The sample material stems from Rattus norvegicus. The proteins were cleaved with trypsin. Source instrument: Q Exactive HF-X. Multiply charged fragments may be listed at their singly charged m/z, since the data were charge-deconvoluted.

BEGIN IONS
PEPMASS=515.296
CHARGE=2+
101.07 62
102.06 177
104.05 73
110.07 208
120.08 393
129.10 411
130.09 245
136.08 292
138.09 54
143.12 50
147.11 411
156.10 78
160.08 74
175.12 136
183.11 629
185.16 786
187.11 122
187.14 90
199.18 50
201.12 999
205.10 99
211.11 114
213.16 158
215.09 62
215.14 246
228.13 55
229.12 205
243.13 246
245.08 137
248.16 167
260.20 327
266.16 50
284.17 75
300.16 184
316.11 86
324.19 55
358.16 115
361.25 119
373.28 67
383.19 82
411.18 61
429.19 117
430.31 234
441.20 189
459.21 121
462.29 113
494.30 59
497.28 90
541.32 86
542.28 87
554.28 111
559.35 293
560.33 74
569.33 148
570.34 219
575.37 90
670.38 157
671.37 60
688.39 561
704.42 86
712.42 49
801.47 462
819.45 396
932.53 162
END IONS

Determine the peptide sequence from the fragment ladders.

Neutral mass 1028.577 Da (precursor m/z 515.296, 2+).

y ions: C-terminus first, starting mass water plus a proton (19.018):
y1 147.11: +128.09 = K
y2 260.20: +113.09 = L/I
y3 373.28: +113.08 = L/I
y4 430.31: +57.03 = G
y5 559.35: +129.04 = E
y6 688.39: +129.04 = E
y7 801.47: +113.08 = L/I
MH+ minus the last y ion: 228.11 = a gap that may be D + L/I, or E + V (this step gives no order)

These steps get as far as [228.11 Da]LEEGLLK, leaving the gaps open. L stands for leucine or isoleucine, which have the same mass.

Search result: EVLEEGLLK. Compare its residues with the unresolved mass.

- EV: calculated 228.111, observed 228.11
The whole peptide comes to 1028.575 Da, against 1028.577 measured.

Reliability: 0.99
Peaks accounted for:
201.12,a2
688.39,y6
801.47,y7
129.10,y1-H2O
147.11,y1
260.20,y2
559.35,y5
130.09,y1-NH3
430.31,y4
229.12,b2
300.16,int(EGL)
102.06,a1
670.38,y6-H2O
211.11,b2-H2O
541.32,y5-H2O
373.28,y3
671.37,y6-NH3
324.19,b3-H2O